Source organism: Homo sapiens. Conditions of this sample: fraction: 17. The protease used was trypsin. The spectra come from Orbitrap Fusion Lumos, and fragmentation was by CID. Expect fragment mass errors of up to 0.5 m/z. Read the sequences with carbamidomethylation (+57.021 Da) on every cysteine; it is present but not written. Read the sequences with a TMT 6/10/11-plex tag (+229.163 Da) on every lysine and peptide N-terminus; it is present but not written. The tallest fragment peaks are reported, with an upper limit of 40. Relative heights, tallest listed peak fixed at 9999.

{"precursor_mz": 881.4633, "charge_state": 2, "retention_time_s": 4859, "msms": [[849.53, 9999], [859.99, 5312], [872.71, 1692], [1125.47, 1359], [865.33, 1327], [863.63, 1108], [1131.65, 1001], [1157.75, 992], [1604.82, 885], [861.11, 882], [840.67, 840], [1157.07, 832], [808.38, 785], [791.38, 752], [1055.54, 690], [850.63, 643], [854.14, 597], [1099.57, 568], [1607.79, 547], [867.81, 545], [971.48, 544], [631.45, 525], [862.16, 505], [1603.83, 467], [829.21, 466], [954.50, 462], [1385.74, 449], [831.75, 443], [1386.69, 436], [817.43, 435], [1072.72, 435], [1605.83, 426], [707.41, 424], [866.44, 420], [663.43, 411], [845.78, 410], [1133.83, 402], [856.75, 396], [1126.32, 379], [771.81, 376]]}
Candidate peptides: {"FNSETYQWTK": "90%"}
Elemental formula: C76[13C]8H122N16[15N]2O23 | Theoretical neutral mass: 1760.9139 Da | Precursor mass error: -1.1 ppm | Explained intensity: 14% | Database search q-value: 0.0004 | From protein: Ectoderm-neural cortex protein 1 (ENC1, O14682) | Species: Homo sapiens | Observed mass: 1760.912 Da
Fragment assignments:
663.43 → y3
707.41 → b4
808.38 → b5
872.71 → prec-H2O^2+
971.48 → b6
1055.54 → y6
1099.57 → b7
1385.74 → y9